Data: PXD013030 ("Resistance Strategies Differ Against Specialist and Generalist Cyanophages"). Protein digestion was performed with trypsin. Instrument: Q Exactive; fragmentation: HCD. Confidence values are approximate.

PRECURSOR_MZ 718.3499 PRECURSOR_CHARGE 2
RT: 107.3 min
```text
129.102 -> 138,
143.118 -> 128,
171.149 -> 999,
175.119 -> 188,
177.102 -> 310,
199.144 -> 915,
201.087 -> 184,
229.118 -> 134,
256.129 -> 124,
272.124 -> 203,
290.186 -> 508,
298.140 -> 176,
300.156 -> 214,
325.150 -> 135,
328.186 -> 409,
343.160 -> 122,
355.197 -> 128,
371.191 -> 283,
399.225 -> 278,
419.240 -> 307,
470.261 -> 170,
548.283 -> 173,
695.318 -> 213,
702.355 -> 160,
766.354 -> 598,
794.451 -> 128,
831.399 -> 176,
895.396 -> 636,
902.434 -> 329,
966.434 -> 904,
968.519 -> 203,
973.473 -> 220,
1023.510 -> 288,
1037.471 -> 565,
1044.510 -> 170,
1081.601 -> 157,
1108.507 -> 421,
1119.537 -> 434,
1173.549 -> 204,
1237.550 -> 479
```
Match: VVEAAAEAM[+15.9949]EPFR (0.99)
Molecular formula: C62H98N16O21S | Theoretical neutral mass: 1434.6813 Da | Explained intensity: 77% | Bond coverage: 10 of 12 | Residues the ladder does not order: P11-F12
Assigned peaks:
ion	m/z
y1	175.119
y3	419.240
y4	548.283
y5	695.318
y6	766.354
y7	895.396
y8	966.434
y9	1037.471
y10	1108.507
y11	1237.550
b2	199.144
b3	328.186
b4	399.225
b5	470.261
y6-CH4SO	702.355
y7-CH4SO	831.399
y8-CH4SO	902.434
y9-CH4SO	973.473
y10-CH4SO	1044.510
y11-CH4SO	1173.549
a2	171.149
int EA	201.087
int VE	229.118
int EAA	272.124
int VEA	300.156
int EAAA	343.160
int VEAA	371.191